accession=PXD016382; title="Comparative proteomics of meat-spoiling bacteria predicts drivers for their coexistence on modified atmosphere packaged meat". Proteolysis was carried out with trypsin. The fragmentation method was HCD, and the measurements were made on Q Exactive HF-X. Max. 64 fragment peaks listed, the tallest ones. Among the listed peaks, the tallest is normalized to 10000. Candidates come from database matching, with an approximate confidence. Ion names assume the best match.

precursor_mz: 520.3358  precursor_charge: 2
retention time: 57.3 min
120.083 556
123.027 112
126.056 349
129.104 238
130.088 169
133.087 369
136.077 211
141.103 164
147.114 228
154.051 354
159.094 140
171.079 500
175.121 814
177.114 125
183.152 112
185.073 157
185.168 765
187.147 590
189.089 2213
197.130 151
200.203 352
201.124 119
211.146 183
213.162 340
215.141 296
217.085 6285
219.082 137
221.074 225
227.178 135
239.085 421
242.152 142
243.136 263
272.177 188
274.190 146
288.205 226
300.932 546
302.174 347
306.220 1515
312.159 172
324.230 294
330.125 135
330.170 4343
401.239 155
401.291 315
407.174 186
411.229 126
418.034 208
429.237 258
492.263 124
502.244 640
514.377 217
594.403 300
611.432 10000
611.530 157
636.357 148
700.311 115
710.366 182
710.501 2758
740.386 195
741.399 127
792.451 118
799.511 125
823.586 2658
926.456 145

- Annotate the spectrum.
  y1 175.12; internal PL-28 183.15; internal IV-28 185.17; a2 189.09; internal VP 197.13; internal PL 211.15; internal IV 213.16; internal EI-28 215.14; b2 217.09; internal LL 227.18; internal EI 243.14; y2 288.21; a3 302.17; y5(2+) 306.22; b3-18 312.16; internal PLL 324.23; b3 330.17; y3 401.29; b4-18 411.23; b4 429.24; y4 514.38; y5-17 594.40; y5 611.43; y6 710.50; y7 823.59

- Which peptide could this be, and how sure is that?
  SEIVPLLLR [very high, 99%]

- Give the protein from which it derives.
  Aminopeptidase (KII88_07135, A0AB35G084, Leuconostoc gelidum), residues 561 to 569 (shared; other genes: 2).

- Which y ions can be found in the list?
  y1, y2, y3, y4, y5, y6 and y7.

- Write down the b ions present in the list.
  b2, b3 and b4.